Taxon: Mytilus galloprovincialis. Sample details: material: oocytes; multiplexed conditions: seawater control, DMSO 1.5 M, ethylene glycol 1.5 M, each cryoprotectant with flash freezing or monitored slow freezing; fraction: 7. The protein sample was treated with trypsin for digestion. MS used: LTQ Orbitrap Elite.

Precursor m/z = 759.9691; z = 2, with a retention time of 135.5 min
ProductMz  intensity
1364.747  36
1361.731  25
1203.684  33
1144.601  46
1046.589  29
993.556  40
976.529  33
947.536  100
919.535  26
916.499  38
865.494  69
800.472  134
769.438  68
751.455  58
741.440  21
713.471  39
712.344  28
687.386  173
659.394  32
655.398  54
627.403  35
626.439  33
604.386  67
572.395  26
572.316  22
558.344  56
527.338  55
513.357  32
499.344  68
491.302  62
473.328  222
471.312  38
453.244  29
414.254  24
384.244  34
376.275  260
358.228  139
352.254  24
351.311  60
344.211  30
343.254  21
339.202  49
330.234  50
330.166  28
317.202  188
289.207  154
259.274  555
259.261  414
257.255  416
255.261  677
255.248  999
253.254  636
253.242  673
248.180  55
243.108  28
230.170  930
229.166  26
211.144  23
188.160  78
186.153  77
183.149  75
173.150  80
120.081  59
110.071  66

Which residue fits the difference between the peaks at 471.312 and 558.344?
The interval measures 87.032 and matches serine (S), residue mass 87.032.

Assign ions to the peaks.
376.275 = y1 +K(tmt); 473.328 = y2 +P; 572.395 = y3 +V; 358.228 = b1 +(tmt)-Q; 471.312 = b2 +L; 558.344 = b3 +S; 687.386 = b4 +E; 800.472 = b5 +I; 947.536 = b6 +F; 330.234 = a1; 659.394 = a4; 751.455 = precursor-NH3++; 120.081 = imm(F); 230.170 = intact tag

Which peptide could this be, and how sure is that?
1. (tmt)-QLSEIFVPK(tmt) | 99%
Probably mixed in: (tmt)-SPIQNFLDK(tmt) (2+, m/z 760.45): 414.254 = b2; 491.302 = y2; 527.338 = b3; 604.386 = y3; 655.398 = b4; 769.438 = b5; 865.494 = y5; 993.556 = y6; 1203.684 = y8